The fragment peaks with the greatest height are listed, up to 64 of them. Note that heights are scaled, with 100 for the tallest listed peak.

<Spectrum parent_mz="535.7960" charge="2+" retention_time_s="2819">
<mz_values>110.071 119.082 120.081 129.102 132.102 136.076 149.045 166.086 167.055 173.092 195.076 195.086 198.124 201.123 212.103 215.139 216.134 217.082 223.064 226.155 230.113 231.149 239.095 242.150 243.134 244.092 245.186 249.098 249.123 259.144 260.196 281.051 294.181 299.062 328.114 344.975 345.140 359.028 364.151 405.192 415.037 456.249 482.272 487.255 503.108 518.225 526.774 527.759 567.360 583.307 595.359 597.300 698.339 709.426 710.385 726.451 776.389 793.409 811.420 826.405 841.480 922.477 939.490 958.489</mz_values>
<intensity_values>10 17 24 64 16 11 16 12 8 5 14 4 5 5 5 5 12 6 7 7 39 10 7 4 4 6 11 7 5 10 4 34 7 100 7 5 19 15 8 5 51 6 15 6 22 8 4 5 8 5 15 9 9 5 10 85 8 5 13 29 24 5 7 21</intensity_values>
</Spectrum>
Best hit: TQDPKAGQLL (65%); alternatively TQDPKAGQLI (30%)
Leucine and isoleucine cannot be told apart here.
Neutral mass: 1069.577 Da
Fragment assignments for the leading candidate: 132.10 -> y1, 245.19 -> y2, 726.45 -> y7, 841.48 -> y8, 230.11 -> b2, 345.14 -> b3, 826.41 -> b8, 939.49 -> b9, 709.43 -> y7-NH3, 212.10 -> b2-H2O, 328.11 -> b3-NH3, 405.19 -> b8-NH3^2+, 482.27 -> internal PKAGQ, 595.36 -> internal PKAGQL

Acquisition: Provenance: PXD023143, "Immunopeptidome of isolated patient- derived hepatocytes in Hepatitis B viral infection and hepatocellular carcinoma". The sample material stems from Homo sapiens. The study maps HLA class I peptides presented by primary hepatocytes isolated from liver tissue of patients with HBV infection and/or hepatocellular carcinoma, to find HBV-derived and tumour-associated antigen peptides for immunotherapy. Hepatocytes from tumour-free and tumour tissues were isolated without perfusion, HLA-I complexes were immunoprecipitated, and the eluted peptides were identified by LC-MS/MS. Sample details: extract: HLA-I bound peptides (immunoprecipitation). Protease: none. Spectra from Orbitrap Fusion Lumos, fragmentation method HCD.